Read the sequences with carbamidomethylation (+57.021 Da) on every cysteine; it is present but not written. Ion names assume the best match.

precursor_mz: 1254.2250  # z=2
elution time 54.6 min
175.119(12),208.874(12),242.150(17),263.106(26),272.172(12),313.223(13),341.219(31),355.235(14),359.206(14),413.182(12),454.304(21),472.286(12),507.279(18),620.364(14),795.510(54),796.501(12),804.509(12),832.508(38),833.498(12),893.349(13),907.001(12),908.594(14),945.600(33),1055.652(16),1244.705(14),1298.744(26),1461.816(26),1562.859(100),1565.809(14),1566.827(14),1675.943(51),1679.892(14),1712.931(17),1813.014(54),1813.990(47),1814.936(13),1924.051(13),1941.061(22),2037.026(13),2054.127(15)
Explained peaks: y1+ +R = 175.119; y2+ +P = 272.172; y3+ +S = 359.206; y4+ +L = 472.286; y7+ +PLI = 795.510; y8+ +L = 908.594; y9+ +F = 1055.652; y11+ +NE = 1298.744; y12+ +Y = 1461.816; y13+ +T = 1562.859; y14+ +I = 1675.943; y15+ +H = 1813.014; y15++ = 907.001; y16+ +Q = 1941.061; y17+ +L = 2054.127; b4+ = 341.219; b5+ +I = 454.304; b8+ +LQH = 832.508; b9+ +I = 945.600; b15+ = 1712.931; y16-NH3+ = 1924.051; a4+ = 313.223; a8+ = 804.509; internal-LQ = 242.150; internal-ILQ = 355.235
Proposed peptide: IVGAILQHITYNEFLPLILSPR (confidence 0.99)
Modifications: none
Matched intensity: 72%
Bonds covered: 15 of 21
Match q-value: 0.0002
From protein: Peroxidase (PMEA_00003783, A0AAU9WDK4)
Residues: 452-473
Observed mass: 2506.435 Da

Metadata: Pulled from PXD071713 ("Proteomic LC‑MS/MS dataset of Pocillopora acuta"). Organism of origin: Pocillopora acuta. The study asks which coral proteins change at the onset of metamorphosis, from swimming planula to the metamorphosis-committed settler (stage 4). Pools of larvae from distinct brooding Pocillopora acuta parent colonies were sampled at both stages to consider maternal carry-over effects. Conditions of this sample: material: whole larvae (pool of 10); time: planula larva. The digest was prepared with trypsin. Precursors were fragmented using HCD; instrument: Q Exactive HF.